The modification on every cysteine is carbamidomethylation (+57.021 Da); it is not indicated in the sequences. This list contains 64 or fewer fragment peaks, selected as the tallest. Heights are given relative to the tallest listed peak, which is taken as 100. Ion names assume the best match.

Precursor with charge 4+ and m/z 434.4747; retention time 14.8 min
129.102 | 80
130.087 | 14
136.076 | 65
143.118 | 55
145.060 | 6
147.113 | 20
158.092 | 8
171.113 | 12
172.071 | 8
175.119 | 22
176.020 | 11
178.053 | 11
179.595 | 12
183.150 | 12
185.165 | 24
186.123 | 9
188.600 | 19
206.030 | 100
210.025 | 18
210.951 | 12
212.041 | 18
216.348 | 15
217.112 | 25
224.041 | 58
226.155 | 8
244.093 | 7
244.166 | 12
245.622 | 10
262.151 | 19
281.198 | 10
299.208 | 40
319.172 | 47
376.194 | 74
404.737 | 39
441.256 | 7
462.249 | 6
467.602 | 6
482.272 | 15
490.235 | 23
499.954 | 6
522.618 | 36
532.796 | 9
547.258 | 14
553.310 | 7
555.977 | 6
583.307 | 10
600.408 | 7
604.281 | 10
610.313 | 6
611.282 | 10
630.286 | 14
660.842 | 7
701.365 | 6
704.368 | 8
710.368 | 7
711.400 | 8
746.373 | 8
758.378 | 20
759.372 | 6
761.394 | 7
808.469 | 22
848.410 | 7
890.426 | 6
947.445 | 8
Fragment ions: 175.119: y1 +R; 262.151: y2 +S; 319.172: y3 +G; 376.194: y4 +G; 188.600: y4(2+); 217.112: y5(2+) +G; 490.235: y6 +G; 245.622: y6(2+); 547.258: y7 +G; 604.281: y8 +G; 299.208: b3 +KAV; 441.256: b8(2+); 158.092: y1-NH3; 179.595: y4-H2O(2+); 759.372: y16-H2O(2+); 281.198: b3-H2O; 172.071: internal-GGG; 583.307: internal-PKEDI; 746.373: internal-PKEDIY; 136.076: imm(Y)
Best match: KAVPKEDIYSGGGGGGSR
Chance of being right: 0.99
Could also be: n/a
Mods: none
Formula: C73H119N23O26
Calculated monoisotopic mass: 1733.8697 Da
Error: +0.0 ppm
Matched intensity: 36%
Bond coverage: 10 of 17
Protein: Heterogeneous nuclear ribonucleoprotein A0 (HNRNPA0, Q13151)
Organism: Homo sapiens
Observed mass: 1733.870 Da
Order not shown by the fragments: K1-V3, P4-I8, Y9-S10

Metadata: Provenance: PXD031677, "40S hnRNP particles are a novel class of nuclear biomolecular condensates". The biological material was derived from Homo sapiens. Enzyme used for proteolysis: trypsin.